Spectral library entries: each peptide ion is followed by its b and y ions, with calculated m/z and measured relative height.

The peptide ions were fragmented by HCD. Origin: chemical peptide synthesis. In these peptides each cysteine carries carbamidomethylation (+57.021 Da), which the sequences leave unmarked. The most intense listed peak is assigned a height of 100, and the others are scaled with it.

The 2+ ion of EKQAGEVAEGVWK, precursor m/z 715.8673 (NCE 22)
[147.113,23%] <y1>;[258.145,41%] <b2>;[333.192,58%] <y2>;[386.203,74%] <b3>;
[432.261,5%] <y3>;[457.241,32%] <b4>;[489.282,35%] <y4>;[514.262,7%] <b5>;
[587.299,18%] <y11^2>;[618.325,18%] <y5>;[642.815,8%] <b12^2>;[643.305,19%] <b6>;
[651.346,45%] <y12^2>;[689.362,49%] <y6>;[742.373,16%] <b7>;[788.430,39%] <y7>;
[813.410,5%] <b8>;[917.473,19%] <y8>;[942.453,14%] <b9>;[974.494,89%] <y9>;
[1045.531,100%] <y10>;[1098.543,31%] <b11>;[1173.590,97%] <y11>;[1284.622,14%] <b12>

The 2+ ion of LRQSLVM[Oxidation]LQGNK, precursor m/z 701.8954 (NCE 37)
[147.113,47%] <y1>;[261.156,35%] <y2>;[270.192,21%] <b2>;[318.177,65%] <y3>;
[349.221,5%] <b6^2>;[398.251,5%] <b3>;[422.739,13%] <b7^2>;[446.236,18%] <y4>;
[485.283,11%] <b4>;[559.320,16%] <y5>;[598.367,46%] <b5>;[697.436,100%] <b6>;
[706.355,5%] <y6>;[805.424,4%] <y7>;[844.471,39%] <b7>;[957.555,16%] <b8>;
[1005.540,3%] <y9>;[1085.614,15%] <b9>;[1142.635,6%] <b10>;[1256.678,5%] <b11>

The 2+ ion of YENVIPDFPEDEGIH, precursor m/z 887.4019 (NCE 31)
[156.077,46%] <y1>;[269.161,2%] <y2>;[293.113,37%] <b2>;[326.182,10%] <y3>;
[407.156,100%] <b3>;[455.225,13%] <y4>;[506.225,61%] <b4>;[570.252,10%] <y5>;
[578.251,2%] <y10^2>;[619.309,12%] <b5>;[634.793,2%] <y11^2>;[699.294,3%] <y6>;
[796.347,30%] <y7>;[943.416,28%] <y8>;[1058.443,5%] <y9>;[1155.495,100%] <y10>;
[1268.579,11%] <y11>

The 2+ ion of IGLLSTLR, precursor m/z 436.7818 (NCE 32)
[171.113,19%] <b2>;[175.119,14%] <y1>;[284.197,17%] <b3>;[288.203,3%] <y2>;
[389.251,7%] <y3>;[476.283,64%] <y4>;[589.367,60%] <y5>;[702.451,23%] <y6>;
[759.472,100%] <y7>

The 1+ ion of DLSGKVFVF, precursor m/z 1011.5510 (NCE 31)
[229.118,14%] <b2>;[316.150,12%] <b3>;[373.172,10%] <b4>;[501.267,26%] <b5>;
[600.335,100%] <b6>;[639.386,4%] <y5>;[747.404,51%] <b7>;[783.440,4%] <y7>;
[846.472,28%] <b8>

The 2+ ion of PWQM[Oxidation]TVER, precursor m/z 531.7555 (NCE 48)
[175.119,100%] <y1>;[284.139,32%] <b2>;[304.162,16%] <y2>;[403.230,30%] <y3>;
[412.198,4%] <b3>;[504.278,26%] <y4>;[651.313,2%] <y5>;[779.372,2%] <y6>

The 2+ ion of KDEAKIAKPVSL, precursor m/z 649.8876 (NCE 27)
[219.134,14%] <y2>;[244.129,14%] <b2>;[373.172,14%] <b3>;[415.255,50%] <y4>;
[444.209,7%] <b4>;[528.327,7%] <y10^2>;[540.824,100%] <b10^2>;[543.350,14%] <y5>;
[572.304,29%] <b5>;[584.340,57%] <b11^2>;[585.840,43%] <y11^2>;[614.387,21%] <y6>;
[685.388,21%] <b6>;[727.471,29%] <y7>;[756.425,21%] <b7>;[855.566,14%] <y8>;
[884.520,50%] <b8>;[926.603,14%] <y9>;[1055.646,14%] <y10>;[1170.673,14%] <y11>

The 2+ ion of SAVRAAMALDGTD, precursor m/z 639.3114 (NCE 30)
[134.045,15%] <y1>;[159.076,34%] <b2>;[235.092,44%] <y2>;[292.114,17%] <y3>;
[344.184,52%] <b7^2>;[379.703,60%] <b8^2>;[407.141,12%] <y4>;[436.245,11%] <b9^2>;
[493.758,16%] <b10^2>;[520.225,7%] <y5>;[522.269,7%] <b11^2>;[572.793,10%] <b12^2>;
[591.262,4%] <y6>;[687.361,52%] <b7>;[758.398,100%] <b8>;[871.482,100%] <b9>;
[986.509,69%] <b10>;[1043.530,39%] <b11>

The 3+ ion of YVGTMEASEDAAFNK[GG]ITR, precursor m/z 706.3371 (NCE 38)
[175.119,43%] <y1>;[263.139,38%] <b2>;[276.167,33%] <y2>;[320.160,13%] <b3>;
[389.251,34%] <y3>;[631.389,29%] <y4>;[745.432,71%] <y5>;[892.500,100%] <y6>;
[963.537,87%] <y7>;[1034.574,75%] <y8>;[1149.601,67%] <y9>;[1278.644,28%] <y10>;
[1365.676,71%] <y11>;[1436.713,41%] <y12>;[1565.755,12%] <y13>

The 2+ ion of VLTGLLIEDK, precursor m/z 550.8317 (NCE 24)
[213.160,44%] <b2>;[262.140,3%] <y2>;[314.207,6%] <b3>;[371.229,2%] <b4>;
[391.182,4%] <y3>;[444.755,7%] <y8^2>;[484.313,3%] <b5>;[501.298,3%] <y9^2>;
[504.266,6%] <y4>;[597.397,2%] <b6>;[617.350,8%] <y5>;[730.435,3%] <y6>;
[787.456,14%] <y7>;[888.504,100%] <y8>;[1001.588,4%] <y9>